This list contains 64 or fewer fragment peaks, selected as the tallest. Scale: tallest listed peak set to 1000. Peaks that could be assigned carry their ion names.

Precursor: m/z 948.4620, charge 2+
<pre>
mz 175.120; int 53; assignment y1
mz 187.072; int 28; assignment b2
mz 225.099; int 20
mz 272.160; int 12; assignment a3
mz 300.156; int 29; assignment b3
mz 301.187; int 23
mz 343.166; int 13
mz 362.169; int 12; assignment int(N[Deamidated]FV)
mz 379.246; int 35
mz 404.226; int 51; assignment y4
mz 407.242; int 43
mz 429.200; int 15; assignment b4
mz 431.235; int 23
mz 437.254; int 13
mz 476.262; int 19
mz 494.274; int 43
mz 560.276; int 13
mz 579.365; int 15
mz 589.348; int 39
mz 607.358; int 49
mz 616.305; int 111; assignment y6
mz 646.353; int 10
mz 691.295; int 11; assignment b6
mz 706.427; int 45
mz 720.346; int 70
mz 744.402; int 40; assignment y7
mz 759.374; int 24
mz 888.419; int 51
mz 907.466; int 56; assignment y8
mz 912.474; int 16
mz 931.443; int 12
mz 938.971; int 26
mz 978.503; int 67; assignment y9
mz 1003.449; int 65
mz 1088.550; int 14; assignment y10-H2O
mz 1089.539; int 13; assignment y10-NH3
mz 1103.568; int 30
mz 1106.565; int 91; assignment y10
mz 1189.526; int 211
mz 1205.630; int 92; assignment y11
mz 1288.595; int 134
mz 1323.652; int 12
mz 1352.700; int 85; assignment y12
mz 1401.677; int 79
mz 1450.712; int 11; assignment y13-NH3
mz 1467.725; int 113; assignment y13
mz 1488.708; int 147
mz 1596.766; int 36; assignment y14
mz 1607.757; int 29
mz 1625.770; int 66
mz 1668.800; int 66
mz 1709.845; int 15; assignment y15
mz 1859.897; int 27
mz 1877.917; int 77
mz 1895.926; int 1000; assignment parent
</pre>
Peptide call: DALEN[Deamidated]FVQAYKPDAASR
ID confidence: 0.99
Monoisotopic mass: 1894.9061 Da; Matched intensity: 56%; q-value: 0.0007; From protein: ATP synthase subunit alpha (atpA, A0ABY3Z0A8); Position in protein: 13-29; Taxon: Streptomyces rimosus; Precursor neutral mass: 1894.909 Da; Order taken from the database: D1-A2, P12-D13, A14-S16

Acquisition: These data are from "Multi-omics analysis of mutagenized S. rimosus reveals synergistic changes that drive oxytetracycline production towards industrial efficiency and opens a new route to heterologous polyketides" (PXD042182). organism=Streptomyces rimosus subsp. rimosus. Experimental condition: material: cells. Protease: trypsin. MS/MS acquired on Q Exactive HF. Peaks come from MaxQuant's processed lists, in which most multiply charged fragments are given as 1+.